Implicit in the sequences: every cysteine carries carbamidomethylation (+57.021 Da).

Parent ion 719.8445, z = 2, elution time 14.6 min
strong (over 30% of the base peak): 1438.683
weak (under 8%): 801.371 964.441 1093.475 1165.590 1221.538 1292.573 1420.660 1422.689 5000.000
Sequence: SGELREEYEQAK
Probability correct: 0.90
Runners-up: none
Modifications: none | Order not fixed by the main ion series: S1-E3, L4-E7
Fragment matches:
- precursor+, 1438.683
- b9+, 1093.475
- b10+, 1221.538
- y9+, 1165.590
- b8+, 964.441
- b7+, 801.371
- b11+, 1292.573

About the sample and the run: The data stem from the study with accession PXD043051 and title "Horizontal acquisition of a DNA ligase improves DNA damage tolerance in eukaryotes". The material is from Adineta vaga. The sample: material: whole animal soluble protein extract. The enzyme used for digestion was trypsin. Data were collected on timsTOF Pro.